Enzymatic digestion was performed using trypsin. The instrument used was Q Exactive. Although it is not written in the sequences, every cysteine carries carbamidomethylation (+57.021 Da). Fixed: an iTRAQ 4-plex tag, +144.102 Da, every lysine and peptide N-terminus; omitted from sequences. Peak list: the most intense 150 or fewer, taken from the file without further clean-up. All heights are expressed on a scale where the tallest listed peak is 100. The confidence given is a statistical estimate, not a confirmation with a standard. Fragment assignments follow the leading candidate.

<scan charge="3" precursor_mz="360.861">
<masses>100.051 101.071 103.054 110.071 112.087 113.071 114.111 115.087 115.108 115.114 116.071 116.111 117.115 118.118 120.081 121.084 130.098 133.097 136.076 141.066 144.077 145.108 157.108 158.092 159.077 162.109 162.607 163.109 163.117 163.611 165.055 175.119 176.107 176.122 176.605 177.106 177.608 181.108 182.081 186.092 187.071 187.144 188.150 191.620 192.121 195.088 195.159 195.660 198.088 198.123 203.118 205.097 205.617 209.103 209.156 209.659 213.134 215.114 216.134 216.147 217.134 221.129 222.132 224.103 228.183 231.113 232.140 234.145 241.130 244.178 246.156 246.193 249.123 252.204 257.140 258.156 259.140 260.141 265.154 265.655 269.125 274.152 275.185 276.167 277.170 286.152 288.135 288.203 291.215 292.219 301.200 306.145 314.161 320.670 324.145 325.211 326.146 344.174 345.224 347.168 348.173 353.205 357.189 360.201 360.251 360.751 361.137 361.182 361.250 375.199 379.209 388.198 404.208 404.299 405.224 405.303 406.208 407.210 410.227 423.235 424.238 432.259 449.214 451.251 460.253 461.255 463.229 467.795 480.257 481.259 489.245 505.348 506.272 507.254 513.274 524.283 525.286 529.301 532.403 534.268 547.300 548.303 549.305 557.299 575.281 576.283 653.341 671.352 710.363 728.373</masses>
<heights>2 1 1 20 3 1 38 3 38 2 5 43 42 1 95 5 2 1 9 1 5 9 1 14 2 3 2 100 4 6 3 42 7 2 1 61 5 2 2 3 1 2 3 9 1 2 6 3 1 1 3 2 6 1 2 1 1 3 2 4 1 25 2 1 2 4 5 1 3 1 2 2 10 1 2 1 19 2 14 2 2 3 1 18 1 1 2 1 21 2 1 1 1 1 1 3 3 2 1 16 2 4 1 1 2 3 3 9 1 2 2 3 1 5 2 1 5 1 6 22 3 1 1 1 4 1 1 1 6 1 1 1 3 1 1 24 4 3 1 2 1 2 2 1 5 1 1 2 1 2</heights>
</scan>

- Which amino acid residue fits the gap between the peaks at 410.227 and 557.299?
  Delta = 147.072; match: phenylalanine (F) (residue mass 147.068).

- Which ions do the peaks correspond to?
  m/z 175.12: y1+
m/z 276.17: y2+
m/z 423.24: y3+
m/z 524.28: y4+
m/z 671.35: y5+
m/z 728.37: y6+
m/z 216.15: b1+
m/z 353.21: b2+
m/z 177.11: b2++
m/z 410.23: b3+
m/z 205.62: b3++
m/z 557.30: b4+
m/z 157.11: y1-H2O+
m/z 158.09: y1-NH3+
m/z 258.16: y2-H2O+
m/z 259.14: y2-NH3+
m/z 405.22: y3-H2O+
m/z 406.21: y3-NH3+
m/z 203.12: y3-H2O++
m/z 506.27: y4-H2O+
m/z 507.25: y4-NH3+
m/z 653.34: y5-H2O+
m/z 710.36: y6-H2O+
m/z 320.67: b5-H2O++
m/z 188.15: a1+
m/z 325.21: a2+
m/z 529.30: a4+
m/z 195.09: internal HG
m/z 205.10: internal GF
m/z 221.13: internal FT-CO
m/z 231.11: internal FT-H2O
m/z 249.12: internal FT
m/z 288.14: internal GFT-H2O
m/z 306.15: internal GFT
m/z 110.07: H immonium
m/z 112.09: R-NH3 immonium
m/z 120.08: F immonium
m/z 145.11: whole tag
m/z 114.11: reporter
m/z 115.11: reporter
m/z 115.11: reporter
m/z 116.11: reporter
m/z 117.12: reporter
m/z 118.12: reporter 13C
m/z 121.08: F immonium 13C
m/z 176.12: y1+ 13C
m/z 177.61: b2++ 13C
m/z 222.13: internal FT-CO 13C
m/z 260.14: y2-NH3+ 13C
m/z 277.17: y2+ 13C
m/z 407.21: y3-NH3+ 13C
m/z 424.24: y3+ 13C
m/z 525.29: y4+ 13C

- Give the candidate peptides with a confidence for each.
  AHGFTFTR [99%]

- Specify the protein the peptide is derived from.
  Pyruvate dehydrogenase E1 component subunit alpha, somatic form, mitochondrial (Pdha1, P35486), residues 120 to 127.

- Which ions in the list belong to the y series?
  y1, y2, y3, y4, y5 and y6.